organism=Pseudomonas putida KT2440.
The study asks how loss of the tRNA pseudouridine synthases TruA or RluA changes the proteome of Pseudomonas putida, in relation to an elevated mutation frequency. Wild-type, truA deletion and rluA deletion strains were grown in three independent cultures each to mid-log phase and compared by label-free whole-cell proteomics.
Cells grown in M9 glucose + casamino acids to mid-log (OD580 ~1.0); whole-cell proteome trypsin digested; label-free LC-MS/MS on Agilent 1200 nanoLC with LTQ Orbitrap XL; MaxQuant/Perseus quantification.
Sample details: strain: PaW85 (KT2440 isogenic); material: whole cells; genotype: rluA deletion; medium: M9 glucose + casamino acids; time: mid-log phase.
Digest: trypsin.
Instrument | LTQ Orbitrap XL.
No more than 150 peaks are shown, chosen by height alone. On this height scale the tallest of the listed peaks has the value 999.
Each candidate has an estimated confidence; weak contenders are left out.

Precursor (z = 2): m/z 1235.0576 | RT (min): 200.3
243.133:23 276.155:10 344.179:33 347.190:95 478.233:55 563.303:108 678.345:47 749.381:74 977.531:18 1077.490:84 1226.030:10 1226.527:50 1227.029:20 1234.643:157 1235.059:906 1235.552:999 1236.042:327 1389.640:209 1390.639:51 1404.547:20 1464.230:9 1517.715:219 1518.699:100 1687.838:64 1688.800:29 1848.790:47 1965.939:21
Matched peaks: 276.155: y2, 347.190: y3, 478.233: y4, 678.345: y6, 749.381: y7, 1077.490: y19++, 1226.030: parent-H2O++, 1226.527: parent-NH3++, 1227.029: parent-NH3++ M+1, 1235.059: parent++, 1235.552: parent++ M+1, 1389.640: y12, 1390.639: y12 M+1, 1517.715: y13, 1687.838: y15, 1965.939: y17
Ranking:
* WEGMYDAVKGEQYYASLMAEK	high, 99%
Molecular formula: C111H161N25O35S2; Calculated mass: 2468.1028 Da; Error: -0.9 ppm; Share of listed intensity explained: 77%; Protein's organism: Pseudomonas putida; Residues the ladder does not order: W1-E2, G3-M4, Y5-D6, A7-V8, G10-Y14, S16-L17, E20-K21